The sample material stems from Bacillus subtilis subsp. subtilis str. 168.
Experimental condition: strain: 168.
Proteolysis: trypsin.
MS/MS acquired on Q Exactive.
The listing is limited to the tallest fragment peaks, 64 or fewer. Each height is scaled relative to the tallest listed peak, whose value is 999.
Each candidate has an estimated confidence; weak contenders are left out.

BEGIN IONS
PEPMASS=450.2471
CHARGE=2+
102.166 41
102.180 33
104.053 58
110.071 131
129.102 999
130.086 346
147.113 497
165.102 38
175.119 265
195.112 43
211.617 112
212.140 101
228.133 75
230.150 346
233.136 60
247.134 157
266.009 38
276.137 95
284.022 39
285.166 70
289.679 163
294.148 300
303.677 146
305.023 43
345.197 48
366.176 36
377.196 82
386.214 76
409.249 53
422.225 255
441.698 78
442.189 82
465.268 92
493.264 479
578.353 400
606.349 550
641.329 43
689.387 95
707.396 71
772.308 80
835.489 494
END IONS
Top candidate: RQHAIM[+15.9949]K (near certain, 99%)
Mods: oxidation on M6 | Monoisotopic mass: 898.4807 Da | Error: -1.2 ppm | Backbone bonds with an ion: 5 of 6 | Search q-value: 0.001 | Protein match: Asparagine--tRNA ligase (asnS, P39772) | Location: 125-131 | Organism: Bacillus subtilis | Order not shown by the fragments: R1-Q2
Annotated peaks: M immonium at 104.05, H immonium at 110.07, y1-H2O+ at 129.10, y1-NH3+ at 130.09, y1+ at 147.11, y2-CH4SO+ at 230.15, b4++ at 247.13, y2-H2O+ at 276.14, b2+ at 285.17, y2+ at 294.15, b5++ at 303.68, b6++ at 377.20, b3+ at 422.23, a4+ at 465.27, b4+ at 493.26, a5+ at 578.35, b5+ at 606.35, b6-CH4SO+ at 689.39